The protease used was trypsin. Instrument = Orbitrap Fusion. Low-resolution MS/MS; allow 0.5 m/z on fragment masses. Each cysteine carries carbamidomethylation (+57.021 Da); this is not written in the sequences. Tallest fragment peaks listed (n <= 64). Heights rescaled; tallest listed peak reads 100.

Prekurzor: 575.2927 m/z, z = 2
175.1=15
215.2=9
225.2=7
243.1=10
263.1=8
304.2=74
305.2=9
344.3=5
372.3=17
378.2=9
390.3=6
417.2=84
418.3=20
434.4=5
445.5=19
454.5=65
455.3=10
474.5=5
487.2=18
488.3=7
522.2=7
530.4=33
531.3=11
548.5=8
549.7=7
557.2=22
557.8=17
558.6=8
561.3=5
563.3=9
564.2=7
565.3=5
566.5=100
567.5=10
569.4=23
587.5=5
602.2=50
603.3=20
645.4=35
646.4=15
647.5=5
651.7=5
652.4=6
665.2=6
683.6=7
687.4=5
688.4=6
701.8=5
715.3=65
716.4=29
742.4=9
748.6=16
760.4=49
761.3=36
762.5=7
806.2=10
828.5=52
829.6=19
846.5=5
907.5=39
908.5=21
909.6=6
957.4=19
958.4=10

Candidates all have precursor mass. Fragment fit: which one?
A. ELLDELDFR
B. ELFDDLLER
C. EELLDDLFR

It's B: ELFDDLLER. The counts of b and y ions that match are 5 for A, 11 for B and 5 for C.

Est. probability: 99%
Explained peaks:
precursor-H2O++ 566.5
y3 417.2
y2 304.2
b6-H2O 715.3
y7++ 454.5
b7-H2O 828.5
b5-H2O 602.2
y6 760.4
y7 907.5
y5 645.4
y4 530.4
b6-H2O M+1 716.4
y7 M+1 908.5
b5-H2O M+1 603.3
y3 M+1 418.3
b7-H2O M+1 829.6
b8-H2O 957.4
b4-H2O 487.2
y5 M+1 646.4
y1 175.1
y4 M+1 531.3
b8-H2O M+1 958.4
b2 243.1
a2 215.2
y6-H2O 742.4
b4-H2O M+1 488.3
b2-H2O 225.2
b3 390.3
b7 846.5